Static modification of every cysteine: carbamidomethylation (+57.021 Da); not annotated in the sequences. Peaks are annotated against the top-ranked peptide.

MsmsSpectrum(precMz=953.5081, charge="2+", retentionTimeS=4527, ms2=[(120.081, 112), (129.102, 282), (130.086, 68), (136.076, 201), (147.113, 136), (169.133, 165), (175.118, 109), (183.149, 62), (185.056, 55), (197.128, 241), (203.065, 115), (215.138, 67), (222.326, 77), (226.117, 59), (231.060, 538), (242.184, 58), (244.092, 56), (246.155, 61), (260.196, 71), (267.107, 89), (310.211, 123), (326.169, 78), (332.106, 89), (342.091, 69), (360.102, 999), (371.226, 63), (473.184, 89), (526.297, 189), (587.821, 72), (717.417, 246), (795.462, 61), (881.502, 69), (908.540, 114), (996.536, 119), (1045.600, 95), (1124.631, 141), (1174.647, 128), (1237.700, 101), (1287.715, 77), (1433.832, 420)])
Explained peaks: 147.113 = y1 +K; 260.196 = y2 +L; 526.297 = y4 +HE; 881.502 = y7 +ELI; 996.536 = y8 +D; 1124.631 = y9 +K; 1237.700 = y10 +L; 1433.832 = y12 +PV; 717.417 = y12++; 231.060 = b2 +DD; 360.102 = b3 +E; 473.184 = b4 +I; 129.102 = y1-H2O; 130.086 = y1-NH3; 242.184 = y2-H2O; 371.226 = y3-H2O; 342.091 = b3-H2O; 203.065 = a2; 332.106 = a3; 169.133 = int(PV-CO); 197.128 = int(PV); 267.107 = int(HE); 310.211 = int(IPV)
Candidate: DDEIPVLKDELIHELK (99%)
Molecular formula: C85H140N20O29; Calculated mass: 1905.0095 Da; Explained intensity: 75%; Bond coverage: 10 of 15; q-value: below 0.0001; Protein match: Eukaryotic translation initiation factor 5B (Eif5b, Q05D44); Location: 949-964; Species: Mus musculus; Observed mass: 1905.002 Da; Residues the ladder does not order: P5-V6, E10-I12, H13-E14

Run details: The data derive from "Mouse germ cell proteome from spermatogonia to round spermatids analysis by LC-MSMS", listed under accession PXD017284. organism=Mus musculus. Sample conditions: material: male germ cells; fraction: fraction 1. Digested with trypsin. Instrument: Q Exactive HF (fragmentation by HCD).